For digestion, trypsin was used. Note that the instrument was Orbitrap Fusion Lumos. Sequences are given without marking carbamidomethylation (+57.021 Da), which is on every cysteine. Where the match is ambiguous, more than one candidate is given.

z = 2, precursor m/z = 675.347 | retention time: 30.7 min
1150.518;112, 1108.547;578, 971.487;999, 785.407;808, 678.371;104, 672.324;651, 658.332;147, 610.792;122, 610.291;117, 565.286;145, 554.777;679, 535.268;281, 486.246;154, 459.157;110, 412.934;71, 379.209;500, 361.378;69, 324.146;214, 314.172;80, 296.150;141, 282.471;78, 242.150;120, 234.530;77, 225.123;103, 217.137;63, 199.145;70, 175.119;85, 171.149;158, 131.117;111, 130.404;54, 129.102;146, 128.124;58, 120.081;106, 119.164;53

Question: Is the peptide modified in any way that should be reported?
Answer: No modifications to list.

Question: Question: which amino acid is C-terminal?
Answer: R, that is, arginine.

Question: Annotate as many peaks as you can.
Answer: 175.12 (y1+), 535.27 (y4+), 672.32 (y5+), 785.41 (y6+), 971.49 (y7+), 486.25 (y7++), 1108.55 (y8+), 554.78 (y8++), 242.15 (b2+), 379.21 (b3+), 565.29 (b4+), 678.37 (b5+), 610.29 (y9-NH3++), 225.12 (b2-NH3+), 296.15 (internal HW-CO), 324.15 (internal HW), 610.79 (y9-NH3++ 13C)

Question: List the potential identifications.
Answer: LQHWIHSCLR
Conf.: 0.99

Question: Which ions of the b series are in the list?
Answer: b2, b3, b4 and b5.

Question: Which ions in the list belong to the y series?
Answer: y1, y4, y5, y6, y7 and y8.

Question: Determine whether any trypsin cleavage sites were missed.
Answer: The peptide contains none.

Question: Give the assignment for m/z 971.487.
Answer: Ion: y7+. m/z: 971.487. Corresponds to the last 7 residues (WIHSCLR), charge 1+.